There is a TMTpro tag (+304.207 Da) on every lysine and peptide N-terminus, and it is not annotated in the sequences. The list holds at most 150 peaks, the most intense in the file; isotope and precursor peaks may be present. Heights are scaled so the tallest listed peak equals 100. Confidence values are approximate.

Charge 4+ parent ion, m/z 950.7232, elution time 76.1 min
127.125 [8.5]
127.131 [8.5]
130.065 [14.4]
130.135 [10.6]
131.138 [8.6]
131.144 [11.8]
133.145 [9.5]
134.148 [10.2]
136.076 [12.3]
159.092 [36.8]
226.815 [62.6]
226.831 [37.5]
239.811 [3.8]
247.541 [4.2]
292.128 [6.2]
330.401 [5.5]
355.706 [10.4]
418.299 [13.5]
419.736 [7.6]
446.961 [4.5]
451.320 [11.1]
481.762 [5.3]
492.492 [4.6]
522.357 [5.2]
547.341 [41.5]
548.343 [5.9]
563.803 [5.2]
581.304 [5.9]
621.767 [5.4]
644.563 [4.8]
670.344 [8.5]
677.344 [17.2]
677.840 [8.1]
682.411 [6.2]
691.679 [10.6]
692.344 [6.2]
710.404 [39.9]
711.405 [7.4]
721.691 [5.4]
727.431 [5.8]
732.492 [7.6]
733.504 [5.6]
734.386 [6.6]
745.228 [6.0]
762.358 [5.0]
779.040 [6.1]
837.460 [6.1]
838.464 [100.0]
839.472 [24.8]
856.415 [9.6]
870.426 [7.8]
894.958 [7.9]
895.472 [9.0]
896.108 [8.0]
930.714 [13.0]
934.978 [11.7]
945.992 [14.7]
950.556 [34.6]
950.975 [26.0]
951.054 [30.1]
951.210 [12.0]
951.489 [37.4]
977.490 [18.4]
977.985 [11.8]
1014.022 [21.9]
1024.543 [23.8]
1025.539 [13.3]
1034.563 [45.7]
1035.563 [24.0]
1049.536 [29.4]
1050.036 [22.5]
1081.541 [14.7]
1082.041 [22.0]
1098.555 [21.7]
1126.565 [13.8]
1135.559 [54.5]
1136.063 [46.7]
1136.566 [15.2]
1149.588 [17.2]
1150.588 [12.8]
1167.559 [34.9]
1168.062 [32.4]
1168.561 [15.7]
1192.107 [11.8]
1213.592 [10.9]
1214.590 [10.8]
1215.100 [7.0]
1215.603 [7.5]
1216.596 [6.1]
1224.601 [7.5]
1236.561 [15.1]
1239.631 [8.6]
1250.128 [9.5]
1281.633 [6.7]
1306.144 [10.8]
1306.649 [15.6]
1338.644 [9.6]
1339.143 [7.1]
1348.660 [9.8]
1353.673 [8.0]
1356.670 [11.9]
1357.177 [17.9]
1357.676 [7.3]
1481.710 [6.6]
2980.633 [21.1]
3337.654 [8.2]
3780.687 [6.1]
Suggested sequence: LEYQWTNNIGDAHTIGTRPDN(deam)GM(ox)LSLGVSYR
Estimated confidence: 90%
PTMs: deamidation on N21 and oxidation on M23; Backbone bonds with an ion: 14 of 30; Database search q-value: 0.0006; Precursor neutral mass: 3798.864 Da; Stretches of unproven order: T6-N7, G10-D11, A12-H13, T14-I15, G16-D20, G22-L26, G27-R31
Ions assigned: 127.125 -> reporter ion, 127.131 -> reporter ion, 130.135 -> reporter ion, 131.138 -> reporter ion, 131.144 -> reporter ion, 133.145 -> reporter ion, 134.148 -> reporter ion, 136.076 -> Imm-Y, 159.092 -> Imm-W, 418.299 -> b1, 547.341 -> b2, 548.343 -> b2 M+1, 581.304 -> y5, 682.411 -> a3, 710.404 -> b3, 711.405 -> b3 M+1, 838.464 -> b4, 839.472 -> b4 M+1, 870.426 -> y16²⁺, 977.490 -> y18²⁺, 977.985 -> y18²⁺ M+1, 1024.543 -> b5, 1025.539 -> b5 M+1, 1034.563 -> y10-CH4SO, 1035.563 -> y10-CH4SO M+1, 1049.536 -> y20-CH4SO²⁺, 1050.036 -> y20-CH4SO²⁺ M+1, 1081.541 -> y20²⁺, 1082.041 -> y20²⁺ M+1, 1098.555 -> y10, 1135.559 -> y22-CH4SO²⁺, 1136.063 -> y22-CH4SO²⁺ M+1, 1136.566 -> y22-CH4SO²⁺ M+2, 1149.588 -> y11-CH4SO, 1150.588 -> y11-CH4SO M+1, 1167.559 -> y22²⁺, 1168.062 -> y22²⁺ M+1, 1168.561 -> y22²⁺ M+2, 1213.592 -> y11, 1214.590 -> y11 M+1, 1215.603 -> y11 M+2, 1239.631 -> b7, 1353.673 -> b8, 1481.710 -> y27²⁺

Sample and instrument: Digestion: trypsin. Analysis was carried out on Orbitrap Fusion Lumos.